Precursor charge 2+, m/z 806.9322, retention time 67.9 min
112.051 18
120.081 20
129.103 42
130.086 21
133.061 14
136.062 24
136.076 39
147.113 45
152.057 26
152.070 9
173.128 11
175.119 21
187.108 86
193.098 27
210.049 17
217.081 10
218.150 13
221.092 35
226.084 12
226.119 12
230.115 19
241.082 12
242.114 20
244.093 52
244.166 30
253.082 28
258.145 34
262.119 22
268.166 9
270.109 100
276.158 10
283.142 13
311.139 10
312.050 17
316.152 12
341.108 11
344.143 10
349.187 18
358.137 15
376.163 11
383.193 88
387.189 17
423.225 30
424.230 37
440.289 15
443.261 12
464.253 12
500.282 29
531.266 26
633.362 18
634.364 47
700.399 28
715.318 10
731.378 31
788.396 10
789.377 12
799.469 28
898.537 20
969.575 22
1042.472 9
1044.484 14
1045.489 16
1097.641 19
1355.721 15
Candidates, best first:
  AK[Carboxymethyl]EEQAVVSLGPQAK: 0.75
  something else: 0.25
Fragment annotation:
147.113: y1
218.150: y2
443.261: y4
500.282: y5
700.399: y7
799.469: y8
898.537: y9
969.575: y10
1097.641: y11
1355.721: y13
258.145: b2
387.189: b3
715.318: b6
129.103: y1-H2O
130.086: y1-NH3
268.166: LGP internal
283.142: GPQ internal

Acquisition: Organisms in this study: Caenorhabditis elegans and Homo sapiens. Cleavage enzyme: trypsin. These are HCD spectra acquired on Q Exactive HF.